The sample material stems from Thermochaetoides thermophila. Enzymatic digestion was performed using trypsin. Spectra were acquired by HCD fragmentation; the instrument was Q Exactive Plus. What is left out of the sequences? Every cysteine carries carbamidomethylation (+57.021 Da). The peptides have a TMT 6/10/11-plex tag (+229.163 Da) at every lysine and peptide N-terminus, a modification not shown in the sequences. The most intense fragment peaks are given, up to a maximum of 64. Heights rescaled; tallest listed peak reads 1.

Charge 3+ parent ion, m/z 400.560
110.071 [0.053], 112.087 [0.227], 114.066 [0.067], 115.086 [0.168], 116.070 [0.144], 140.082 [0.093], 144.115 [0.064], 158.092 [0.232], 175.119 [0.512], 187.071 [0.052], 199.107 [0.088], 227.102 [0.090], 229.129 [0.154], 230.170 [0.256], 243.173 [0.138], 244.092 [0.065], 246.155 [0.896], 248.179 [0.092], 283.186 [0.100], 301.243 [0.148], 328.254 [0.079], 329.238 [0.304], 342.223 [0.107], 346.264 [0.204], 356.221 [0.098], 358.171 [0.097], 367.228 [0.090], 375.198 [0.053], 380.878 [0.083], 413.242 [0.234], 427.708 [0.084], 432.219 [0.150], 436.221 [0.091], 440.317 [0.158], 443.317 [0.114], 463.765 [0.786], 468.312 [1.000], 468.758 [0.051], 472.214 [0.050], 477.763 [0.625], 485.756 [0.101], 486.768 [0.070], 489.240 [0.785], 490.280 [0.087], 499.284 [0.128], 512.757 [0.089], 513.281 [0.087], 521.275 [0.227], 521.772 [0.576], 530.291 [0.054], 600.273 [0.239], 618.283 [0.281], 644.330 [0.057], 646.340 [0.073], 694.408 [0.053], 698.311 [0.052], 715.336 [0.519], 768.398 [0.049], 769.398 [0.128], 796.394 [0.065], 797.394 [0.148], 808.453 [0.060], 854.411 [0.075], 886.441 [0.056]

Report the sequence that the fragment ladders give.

The neutral mass calculated from the precursor m/z 400.560 and charge 3+ is 1198.658 Da.

y series, read from the C-terminus, starting from water plus a proton (19.018):
y1 175.119: +156.101 = R
y2 246.155: +71.036 = A
y3 375.198: +129.043 = E
y4 432.219: +57.021 = G
y5 489.240: +57.021 = G
y6 618.283: +129.043 = E
y7 715.336: +97.053 = P
Last y -> MH+ (whole peptide): 484.33 = possibly R + V, after taking off the terminal +229.16 (order not shown)

So far the sequence reads [484.33]PEGGEAR, with masses in place of the unread parts.

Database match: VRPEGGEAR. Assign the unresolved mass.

484.33 = [TMT6plex]-VR (calculated 484.332)
The whole peptide comes to 1198.662 Da, against 1198.658 measured.

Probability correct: 0.99
Fragment ions:
m/z 175.119: y1
m/z 246.155: y2
m/z 375.198: y3
m/z 432.219: y4
m/z 489.240: y5
m/z 618.283: y6
m/z 715.336: y7
m/z 358.171: y7++
m/z 436.221: y8++
m/z 329.238: b1
m/z 243.173: b2++
m/z 356.221: b4++
m/z 413.242: b6++
m/z 477.763: b7++
m/z 513.281: b8++
m/z 158.092: y1-NH3
m/z 229.129: y2-NH3
m/z 472.214: y5-NH3
m/z 600.273: y6-H2O
m/z 698.311: y7-NH3
m/z 854.411: y8-NH3
m/z 427.708: y8-NH3++
m/z 468.312: b2-NH3
m/z 283.186: b3-NH3++
m/z 694.408: b4-NH3
m/z 808.453: b6-NH3
m/z 468.758: b7-H2O++
m/z 301.243: a1
m/z 187.071: internal-EG
m/z 199.107: internal-PE-CO
m/z 227.102: internal-PE
m/z 244.092: internal-EGG
m/z 112.087: imm(R-NH3)
m/z 230.170: whole tag